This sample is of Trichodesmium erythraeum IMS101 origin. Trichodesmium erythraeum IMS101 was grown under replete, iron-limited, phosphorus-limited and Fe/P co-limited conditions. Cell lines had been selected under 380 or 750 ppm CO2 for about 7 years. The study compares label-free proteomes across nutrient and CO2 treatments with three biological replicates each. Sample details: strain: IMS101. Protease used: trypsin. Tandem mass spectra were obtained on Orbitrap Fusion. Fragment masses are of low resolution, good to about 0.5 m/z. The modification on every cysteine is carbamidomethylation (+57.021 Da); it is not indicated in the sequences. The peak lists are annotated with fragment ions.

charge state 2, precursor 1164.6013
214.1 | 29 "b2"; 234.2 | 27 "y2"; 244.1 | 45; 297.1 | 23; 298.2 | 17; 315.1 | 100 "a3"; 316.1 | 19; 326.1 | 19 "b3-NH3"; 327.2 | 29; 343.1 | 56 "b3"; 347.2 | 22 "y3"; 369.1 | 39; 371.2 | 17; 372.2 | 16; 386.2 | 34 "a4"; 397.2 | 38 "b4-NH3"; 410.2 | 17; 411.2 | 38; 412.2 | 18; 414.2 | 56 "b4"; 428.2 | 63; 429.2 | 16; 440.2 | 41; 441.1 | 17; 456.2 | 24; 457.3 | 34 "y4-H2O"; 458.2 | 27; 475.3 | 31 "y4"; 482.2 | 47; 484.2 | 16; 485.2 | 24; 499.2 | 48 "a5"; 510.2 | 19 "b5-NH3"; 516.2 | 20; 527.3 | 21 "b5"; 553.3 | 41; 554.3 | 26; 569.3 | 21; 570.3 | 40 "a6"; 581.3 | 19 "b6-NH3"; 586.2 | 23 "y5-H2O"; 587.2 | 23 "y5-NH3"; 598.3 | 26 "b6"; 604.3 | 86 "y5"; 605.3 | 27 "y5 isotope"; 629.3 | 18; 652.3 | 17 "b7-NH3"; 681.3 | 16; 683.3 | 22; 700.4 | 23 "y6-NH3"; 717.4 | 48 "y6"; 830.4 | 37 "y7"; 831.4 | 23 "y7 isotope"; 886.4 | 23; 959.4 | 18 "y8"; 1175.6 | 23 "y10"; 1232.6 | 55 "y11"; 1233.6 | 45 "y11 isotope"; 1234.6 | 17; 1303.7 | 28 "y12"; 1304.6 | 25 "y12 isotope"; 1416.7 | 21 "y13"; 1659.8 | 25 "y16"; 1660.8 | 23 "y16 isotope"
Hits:
  VNEALAAGADLAGSEELIEQISK (99%)
Molecular formula: C99H166N26O38; Monoisotopic mass: 2327.1856 Da; Backbone bonds with an ion: 17 of 22; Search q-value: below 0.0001; Species: Trichodesmium erythraeum; Measured neutral mass: 2327.188 Da; Residues the ladder does not order: V1-N2, G8-D10, S14-E15, S22-K23